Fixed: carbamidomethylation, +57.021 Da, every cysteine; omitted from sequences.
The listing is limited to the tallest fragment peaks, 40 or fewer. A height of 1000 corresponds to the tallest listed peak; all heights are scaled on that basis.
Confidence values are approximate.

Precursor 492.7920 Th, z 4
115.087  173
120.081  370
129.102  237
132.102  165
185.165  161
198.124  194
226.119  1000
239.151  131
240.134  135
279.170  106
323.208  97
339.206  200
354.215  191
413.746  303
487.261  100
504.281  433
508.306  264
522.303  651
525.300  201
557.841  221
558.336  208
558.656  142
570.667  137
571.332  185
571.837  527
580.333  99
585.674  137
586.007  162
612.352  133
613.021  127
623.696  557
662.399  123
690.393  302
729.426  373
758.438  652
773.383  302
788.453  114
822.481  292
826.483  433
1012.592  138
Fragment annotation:
internal-PQ 226.12
y13++ 758.44
y16+++ 623.70
b10++ 571.84
y4 504.28
y7 826.48
y6 729.43
imm F 120.08
y7++ 413.75
internal-PERPPL 690.39
y14++ 822.48
internal-PQ-CO 198.12
internal-PQK 354.22
y1 132.10
b16+++ 613.02
y2 279.17
internal-PPK 323.21
Proposed sequence: VPQKPERPPLPPKPQFL
Posterior probability: 99%
Modified residues: none; Calculated monoisotopic mass: 1967.1357 Da; Error: +1.6 ppm; Precursor neutral mass: 1967.139 Da; Order not fixed by the main ion series: P2-Q3, P5-L10, P12-K13, P14-Q15

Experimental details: Organism: Homo sapiens. Fragmentation was done with HCD.